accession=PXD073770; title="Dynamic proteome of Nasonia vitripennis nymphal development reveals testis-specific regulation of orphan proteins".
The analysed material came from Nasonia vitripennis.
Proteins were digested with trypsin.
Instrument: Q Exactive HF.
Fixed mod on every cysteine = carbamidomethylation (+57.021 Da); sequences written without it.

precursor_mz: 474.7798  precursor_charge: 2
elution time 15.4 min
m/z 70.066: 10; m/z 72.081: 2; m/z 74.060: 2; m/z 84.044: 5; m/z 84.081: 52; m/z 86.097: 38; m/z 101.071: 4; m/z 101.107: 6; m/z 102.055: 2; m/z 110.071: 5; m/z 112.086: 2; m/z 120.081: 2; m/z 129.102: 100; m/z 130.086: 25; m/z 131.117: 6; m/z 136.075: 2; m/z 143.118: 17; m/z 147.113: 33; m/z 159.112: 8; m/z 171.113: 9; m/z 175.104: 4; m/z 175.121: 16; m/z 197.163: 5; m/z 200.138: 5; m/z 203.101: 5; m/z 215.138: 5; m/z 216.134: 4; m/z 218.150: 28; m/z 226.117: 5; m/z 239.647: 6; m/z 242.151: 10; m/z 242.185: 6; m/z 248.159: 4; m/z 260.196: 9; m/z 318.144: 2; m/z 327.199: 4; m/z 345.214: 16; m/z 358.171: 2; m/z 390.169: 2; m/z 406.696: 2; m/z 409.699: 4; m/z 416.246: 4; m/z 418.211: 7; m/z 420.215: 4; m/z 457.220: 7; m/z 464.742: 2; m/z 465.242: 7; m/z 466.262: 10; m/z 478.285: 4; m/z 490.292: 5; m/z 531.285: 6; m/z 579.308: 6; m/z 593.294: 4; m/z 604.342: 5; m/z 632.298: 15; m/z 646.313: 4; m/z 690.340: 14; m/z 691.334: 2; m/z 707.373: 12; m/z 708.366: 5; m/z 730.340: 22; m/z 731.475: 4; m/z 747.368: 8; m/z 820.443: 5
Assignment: KIQYAPTK
Certainty: 99%
Precursor error: +1.1 ppm
Cleavages seen: 7 of 7
Species: Nasonia vitripennis
Neutral mass: 947.545 Da
Interpreted peaks: imm. P at 70.07, imm. T at 74.06, imm. Q-NH3 at 84.04, imm. K-NH3 at 84.08, imm. L/I at 86.10, imm. Q at 101.07, a_1+ at 101.11, y_1-H2O+ at 129.10, y_1-NH3+ at 130.09, imm. Y at 136.08, y_1+ at 147.11, b_2+ at 242.19, y_2+ at 248.16, y_3-H2O+ at 327.20, y_3+ at 345.21, y_4+ at 416.25, precursor-NH3++ at 466.26, y_5+ at 579.31, b_5+ at 604.34, y_6-NH3+ at 690.34, y_6+ at 707.37, y_7+ at 820.44